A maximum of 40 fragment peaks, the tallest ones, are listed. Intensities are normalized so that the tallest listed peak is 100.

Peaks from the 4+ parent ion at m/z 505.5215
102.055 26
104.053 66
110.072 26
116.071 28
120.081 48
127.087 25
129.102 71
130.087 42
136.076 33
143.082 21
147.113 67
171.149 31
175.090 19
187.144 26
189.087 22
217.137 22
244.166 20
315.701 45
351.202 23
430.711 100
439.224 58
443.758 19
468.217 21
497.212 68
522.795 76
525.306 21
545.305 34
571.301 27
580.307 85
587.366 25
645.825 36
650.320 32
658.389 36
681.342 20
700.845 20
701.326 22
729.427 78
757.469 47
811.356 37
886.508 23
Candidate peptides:
  STVRTIAMDGTEGLVRGQK | 0.99
Modified residues: none
Calculated monoisotopic mass: 2018.0579 Da
Matched intensity: 52%
From protein: ATP synthase F(1) complex subunit beta, mitochondrial (ATP5F1B, P06576)
Residues: 106-124
Order taken from the database: S1-T2, V3-T5, G10-T11, G13-L14, V15-Q18
Fragment annotation: 580.307 -> y11^2+ | 729.427 -> b7 | 522.795 -> y10^2+ | 129.102 -> y1-H2O | 147.113 -> y1 | 104.053 -> immonium M | 757.469 -> y7 | 130.087 -> y1-NH3 | 658.389 -> b6 | 645.825 -> y12^2+ | 545.305 -> b5 | 571.301 -> y11-H2O^2+ | 102.055 -> immonium E | 587.366 -> y5 | 886.508 -> y8 | 189.087 -> b2 | 681.342 -> y13^2+ | 443.758 -> y8^2+

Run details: The biological source of the sample is Homo sapiens. Sample conditions: method: Q Exactive, LC-MS/MS. Dissociation method: HCD.